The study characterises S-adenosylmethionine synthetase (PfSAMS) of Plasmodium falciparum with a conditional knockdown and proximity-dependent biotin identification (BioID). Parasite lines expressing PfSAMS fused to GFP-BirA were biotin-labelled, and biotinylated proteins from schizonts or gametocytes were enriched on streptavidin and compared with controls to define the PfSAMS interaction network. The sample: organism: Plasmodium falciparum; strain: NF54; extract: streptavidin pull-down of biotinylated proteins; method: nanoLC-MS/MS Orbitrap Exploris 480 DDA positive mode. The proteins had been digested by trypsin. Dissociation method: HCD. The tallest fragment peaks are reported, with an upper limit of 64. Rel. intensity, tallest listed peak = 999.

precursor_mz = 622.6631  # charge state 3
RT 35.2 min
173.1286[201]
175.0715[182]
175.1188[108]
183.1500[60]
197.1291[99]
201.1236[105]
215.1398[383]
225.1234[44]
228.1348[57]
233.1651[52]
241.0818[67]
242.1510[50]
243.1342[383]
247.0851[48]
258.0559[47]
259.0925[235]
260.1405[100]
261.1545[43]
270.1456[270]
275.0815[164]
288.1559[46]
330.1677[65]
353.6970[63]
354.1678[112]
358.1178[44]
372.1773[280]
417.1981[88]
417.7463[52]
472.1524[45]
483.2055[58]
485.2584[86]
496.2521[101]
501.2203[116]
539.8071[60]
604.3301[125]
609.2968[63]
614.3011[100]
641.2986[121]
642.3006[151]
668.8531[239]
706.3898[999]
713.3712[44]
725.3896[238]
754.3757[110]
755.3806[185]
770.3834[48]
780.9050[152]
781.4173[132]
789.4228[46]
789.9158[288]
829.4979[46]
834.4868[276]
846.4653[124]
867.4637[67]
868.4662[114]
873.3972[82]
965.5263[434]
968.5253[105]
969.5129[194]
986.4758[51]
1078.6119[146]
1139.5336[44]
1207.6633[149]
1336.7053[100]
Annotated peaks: y(1) +R = 175.1188; y(4) +YAS = 496.2521; y(6) +PI = 706.3898; y(6)^2 = 353.6970; y(7) +K = 834.4868; y(7)^2 = 417.7463; y(8) +M = 965.5263; y(9) +I = 1078.6119; y(9)^2 = 539.8071; y(10) +E = 1207.6633; y(10)^2 = 604.3301; y(11) +E = 1336.7053; y(11)^2 = 668.8531; y(12)^2 +I = 725.3896; y(13)^2 +E = 789.9158; y(14)^2 +I = 846.4653; b(2) +SS = 175.0715; b(3) +I = 288.1559; b(4) +E = 417.1981; y(13)-H2O^2 = 780.9050; b(3)-H2O = 270.1456; int SI-CO = 173.1286; int SI = 201.1236; int IE-CO = 215.1398; int IE-H2O = 225.1234; int EE-H2O = 241.0818; int IE = 243.1342; int EE = 259.0925; int SIE = 330.1677; int EIE-H2O = 354.1678; int EIE = 372.1773; int IEIE = 485.2584; int EIEE = 501.2203
Match: SSIEIEEIMKPIYASR
Conf.: 0.99
Mods: none | Chemical formula: C82H136N20O27S | Bond coverage: 11 of 15 | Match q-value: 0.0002 | Stretches of unproven order: P11-I12, Y13-S15